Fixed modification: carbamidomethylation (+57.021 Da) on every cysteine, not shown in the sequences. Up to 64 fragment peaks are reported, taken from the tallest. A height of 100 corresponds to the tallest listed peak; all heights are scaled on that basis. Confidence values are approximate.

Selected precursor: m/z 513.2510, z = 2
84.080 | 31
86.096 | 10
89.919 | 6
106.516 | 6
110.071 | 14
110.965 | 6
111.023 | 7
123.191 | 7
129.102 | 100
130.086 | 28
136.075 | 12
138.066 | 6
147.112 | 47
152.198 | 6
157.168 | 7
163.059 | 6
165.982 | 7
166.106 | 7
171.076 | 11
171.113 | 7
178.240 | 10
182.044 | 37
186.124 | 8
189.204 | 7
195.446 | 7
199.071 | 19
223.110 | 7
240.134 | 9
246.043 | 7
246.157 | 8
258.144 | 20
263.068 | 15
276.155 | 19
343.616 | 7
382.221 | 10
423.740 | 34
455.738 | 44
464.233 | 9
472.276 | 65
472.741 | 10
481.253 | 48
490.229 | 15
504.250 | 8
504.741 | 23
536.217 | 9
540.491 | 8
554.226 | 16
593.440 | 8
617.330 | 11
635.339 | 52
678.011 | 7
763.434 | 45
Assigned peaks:
y1 +K	147.112
y2 +E	276.155
y4 +PV	472.276
y5 +Y	635.339
y6 +K	763.434
y6++	382.221
y7++ +M[Oxidation]	455.738
b2 +DM[Oxidation]	263.068
b4 +KY	554.226
y1-H2O	129.102
y1-NH3	130.086
y2-H2O	258.144
y5-H2O	617.330
y7-CH4SO++	423.740
b2-CH4SO	199.071
b4-CH4SO	490.229
b4-H2O	536.217
precursor-CH4SO++	481.253
precursor-H2O++	504.250
precursor-NH3++	504.741
K-NH3 immonium	84.080
Y immonium	136.075
Proposed peptide: DM[Oxidation]KYPVEK
Probability correct: 0.99
Close rivals: none in contention
Mods: oxidation on M2
Theoretical neutral mass: 1024.4899 Da
Backbone bonds with an ion: 6 of 7
Order not shown by the fragments: P5-V6

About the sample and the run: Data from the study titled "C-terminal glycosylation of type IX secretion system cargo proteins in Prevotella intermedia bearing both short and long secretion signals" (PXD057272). The specimen is from Prevotella intermedia ATCC 25611 = DSM 20706. Experimental condition: strain: ATCC 25611; medium: brain-heart infusion and tryptic soy broth with hemin, vitamin K and cysteine; time: 24 h growth. Proteins were digested with trypsin. Data were collected with HCD fragmentation on Orbitrap Fusion Lumos.